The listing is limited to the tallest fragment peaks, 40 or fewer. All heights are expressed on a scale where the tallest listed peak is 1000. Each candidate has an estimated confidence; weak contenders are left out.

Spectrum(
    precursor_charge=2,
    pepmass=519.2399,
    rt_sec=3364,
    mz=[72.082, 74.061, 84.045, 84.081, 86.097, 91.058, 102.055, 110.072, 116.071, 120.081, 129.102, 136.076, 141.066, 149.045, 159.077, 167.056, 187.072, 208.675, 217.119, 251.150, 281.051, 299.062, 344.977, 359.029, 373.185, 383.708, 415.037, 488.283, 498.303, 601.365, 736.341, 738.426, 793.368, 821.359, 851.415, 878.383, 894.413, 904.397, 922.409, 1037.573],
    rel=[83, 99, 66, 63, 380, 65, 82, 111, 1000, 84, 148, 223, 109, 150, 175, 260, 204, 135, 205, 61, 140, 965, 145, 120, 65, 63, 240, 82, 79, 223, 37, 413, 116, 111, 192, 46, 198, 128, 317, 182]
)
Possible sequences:
- GEAERFMTP	probable, 90%
Modifications: none
Calculated mass: 1036.4648 Da
Share of listed intensity explained: 39%
Bonds covered: 3 of 8
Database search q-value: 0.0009
Source protein: B-cell CLL/lymphoma 9-like protein (BCL9L, Q86UU0)
Protein positions: 664-672
Marked peaks: [(74.061, "imm T"), (84.045, "imm E-H2O"), (102.055, "imm E"), (116.071, "y1+"), (120.081, "imm F"), (159.077, "a2+"), (187.072, "b2+"), (217.119, "y2+"), (793.368, "a7+"), (821.359, "b7+"), (851.415, "y7+"), (894.413, "a8+"), (904.397, "b8-H2O+"), (922.409, "b8+")]

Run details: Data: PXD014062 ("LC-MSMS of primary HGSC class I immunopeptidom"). The sample analysed here came from Homo sapiens. Sample details: material: ovarian tumor tissue; clinical group: high-grade serous ovarian carcinoma; extract: MHC class I immunoprecipitated peptides (W6/32). The analysis was done without digesting the sample with a protease. Run on Q Exactive HF.